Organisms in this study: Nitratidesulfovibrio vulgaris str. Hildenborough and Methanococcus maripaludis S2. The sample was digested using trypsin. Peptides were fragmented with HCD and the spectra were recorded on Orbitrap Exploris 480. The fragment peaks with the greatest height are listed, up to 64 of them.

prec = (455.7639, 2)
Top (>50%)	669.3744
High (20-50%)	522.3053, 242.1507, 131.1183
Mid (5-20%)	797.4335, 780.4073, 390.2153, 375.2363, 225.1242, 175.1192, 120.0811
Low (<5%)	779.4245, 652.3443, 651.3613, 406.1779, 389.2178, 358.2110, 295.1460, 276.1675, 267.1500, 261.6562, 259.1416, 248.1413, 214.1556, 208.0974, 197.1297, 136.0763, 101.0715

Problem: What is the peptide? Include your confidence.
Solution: LQFFVTR (prob. 0.99)

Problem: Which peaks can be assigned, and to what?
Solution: 101.0715 -> immonium Q, 120.0811 -> immonium F, 175.1192 -> y1, 214.1556 -> a2, 225.1242 -> b2-17, 242.1507 -> b2, 259.1416 -> y2-17, 261.6562 -> y4(2+), 267.1500 -> int. FF-28, 276.1675 -> y2, 295.1460 -> int. FF, 358.2110 -> y3-17, 375.2363 -> y3, 389.2178 -> b3, 390.2153 -> y6-18(2+), 522.3053 -> y4, 651.3613 -> y5-18, 652.3443 -> y5-17, 669.3744 -> y5, 779.4245 -> y6-18, 780.4073 -> y6-17, 797.4335 -> y6